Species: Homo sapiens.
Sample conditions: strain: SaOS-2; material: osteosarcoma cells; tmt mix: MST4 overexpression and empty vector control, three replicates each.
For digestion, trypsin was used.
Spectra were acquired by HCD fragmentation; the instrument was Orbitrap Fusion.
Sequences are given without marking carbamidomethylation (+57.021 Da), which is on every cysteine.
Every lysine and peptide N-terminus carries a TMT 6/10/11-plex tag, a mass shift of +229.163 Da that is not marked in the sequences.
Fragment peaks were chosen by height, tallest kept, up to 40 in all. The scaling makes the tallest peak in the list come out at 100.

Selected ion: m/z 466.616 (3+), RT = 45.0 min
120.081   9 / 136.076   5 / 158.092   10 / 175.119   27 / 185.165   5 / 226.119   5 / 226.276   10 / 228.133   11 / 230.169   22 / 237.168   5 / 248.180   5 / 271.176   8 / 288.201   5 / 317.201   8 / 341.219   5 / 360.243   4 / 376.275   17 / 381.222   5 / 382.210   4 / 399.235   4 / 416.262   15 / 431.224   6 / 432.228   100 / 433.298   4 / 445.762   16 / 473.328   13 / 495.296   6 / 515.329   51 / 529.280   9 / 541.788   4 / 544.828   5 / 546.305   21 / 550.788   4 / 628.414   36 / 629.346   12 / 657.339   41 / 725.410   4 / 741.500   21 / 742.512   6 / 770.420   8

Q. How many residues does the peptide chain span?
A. 10 residues in total.

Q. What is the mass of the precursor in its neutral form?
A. 1396.826 Da, calculated as (m/z − 1.00728) × 3.

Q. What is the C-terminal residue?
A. Arginine (R).

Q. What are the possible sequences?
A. SDPQLIVQLR
Confidence: near certain

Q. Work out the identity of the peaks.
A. y1 at 175.12 | y2 at 288.20 | y3 at 416.26 | y4 at 515.33 | y5 at 628.41 | y6 at 741.50 | b1 at 317.20 | b2 at 432.23 | b3 at 529.28 | b4 at 657.34 | b5 at 770.42 | y1-NH3 at 158.09 | y2-NH3 at 271.18 | y3-NH3 at 399.24 | a4 at 629.35 | int PQ at 226.12 | int VQ at 228.13 | int IVQ at 341.22 | tag ion at 230.17

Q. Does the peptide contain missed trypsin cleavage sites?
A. No missed cleavages.

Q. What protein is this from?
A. Tumor necrosis factor receptor type 1-associated DEATH domain protein (TRADD, Q15628), residues 67 to 76.

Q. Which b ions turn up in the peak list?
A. b1, b2, b3, b4 and b5.

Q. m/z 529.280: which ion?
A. The annotation at m/z 529.280 is b3, which stands for the first 3 residues (SDP), charge 1+.